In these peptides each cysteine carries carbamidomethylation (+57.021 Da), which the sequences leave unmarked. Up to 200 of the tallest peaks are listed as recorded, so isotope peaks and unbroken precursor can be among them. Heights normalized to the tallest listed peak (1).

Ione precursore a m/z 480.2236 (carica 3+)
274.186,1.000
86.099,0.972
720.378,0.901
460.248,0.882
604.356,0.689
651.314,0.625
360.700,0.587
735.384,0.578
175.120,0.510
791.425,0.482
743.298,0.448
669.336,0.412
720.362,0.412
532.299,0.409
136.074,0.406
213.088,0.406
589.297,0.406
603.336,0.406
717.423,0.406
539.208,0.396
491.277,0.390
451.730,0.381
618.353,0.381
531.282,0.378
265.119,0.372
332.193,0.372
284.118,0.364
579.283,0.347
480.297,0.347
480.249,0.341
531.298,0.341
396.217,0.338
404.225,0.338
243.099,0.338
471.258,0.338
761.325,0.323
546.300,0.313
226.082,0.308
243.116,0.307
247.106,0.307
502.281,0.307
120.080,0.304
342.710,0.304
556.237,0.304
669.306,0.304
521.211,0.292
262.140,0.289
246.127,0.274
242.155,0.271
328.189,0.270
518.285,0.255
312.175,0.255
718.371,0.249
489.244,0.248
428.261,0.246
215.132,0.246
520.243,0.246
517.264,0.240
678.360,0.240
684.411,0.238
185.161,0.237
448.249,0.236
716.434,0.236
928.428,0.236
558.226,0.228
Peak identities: y2 274.19 | y4 460.25 | y7 735.38 | y1 175.12 | b7-H2O 743.30 | immonium Y 136.07 | y5 531.28 | a2 265.12 | b7 761.33 | immonium F 120.08 | y6 678.36 | b5-H2O 558.23
First choice: EYPDAQGFAADVR, probability 99%
PTMs: none
Calculated monoisotopic mass: 1437.6525 Da
Explained intensity: 23%
Source protein: Bromodomain-containing protein 3 (BRD3, Q15059)
Protein positions: 369-381
Taxon: Homo sapiens
Neutral mass: 1437.649 Da

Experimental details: The sample was obtained from Homo sapiens. Recorded for this sample: strain: 201B7 induced pluripotent stem cell line (passage 32); material: cell lysate tryptic digest. Digestion protease: trypsin. The instrument used was TripleTOF 5600.